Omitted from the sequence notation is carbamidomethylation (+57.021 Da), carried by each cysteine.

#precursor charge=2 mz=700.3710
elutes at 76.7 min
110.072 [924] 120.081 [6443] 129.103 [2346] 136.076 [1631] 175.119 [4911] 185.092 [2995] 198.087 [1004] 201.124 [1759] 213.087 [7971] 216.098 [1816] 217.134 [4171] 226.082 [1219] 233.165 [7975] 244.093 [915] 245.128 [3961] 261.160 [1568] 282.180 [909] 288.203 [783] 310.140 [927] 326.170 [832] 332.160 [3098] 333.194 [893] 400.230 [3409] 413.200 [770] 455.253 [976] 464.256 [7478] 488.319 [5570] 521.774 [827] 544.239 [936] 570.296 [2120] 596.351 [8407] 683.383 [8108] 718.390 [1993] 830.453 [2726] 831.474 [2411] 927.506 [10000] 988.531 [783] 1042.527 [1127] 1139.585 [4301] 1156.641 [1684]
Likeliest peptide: FIPDPFSPVPGAR, probability 99%
Chemical formula: C67H98N16O17
Monoisotopic mass: 1398.7296 Da
Precursor mass error: -1.5 ppm
Share of listed intensity explained: 78%
Bond coverage: 8 of 12
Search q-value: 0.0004
From protein: Non-ribosomal peptide synthase (MXAN_4414, Q1D438)
Residues: 2583-2595
Species: Myxococcus xanthus
Measured neutral mass: 1398.727 Da
Peak identities: 175.119 y1, 400.230 y4, 596.351 y6, 683.383 y7, 830.453 y8, 927.506 y9, 464.256 y9^2, 1042.527 y10, 521.774 y10^2, 1139.585 y11, 261.160 b2, 570.296 b5, 333.194 y7-H2O^2, 455.253 y9-H2O^2, 233.165 a2, 185.092 SP internal, 213.087 PD internal, 217.134 PF-CO internal, 245.128 PF internal, 310.140 PDP internal, 326.170 IPD internal, 332.160 PFS internal, 544.239 PDPFS internal, 120.081 imm F

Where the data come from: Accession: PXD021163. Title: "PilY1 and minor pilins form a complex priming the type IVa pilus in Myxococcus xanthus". This sample is of Myxococcus xanthus DK 1622 origin. Digestion enzyme: trypsin. Measurements were performed with Q Exactive as the instrument.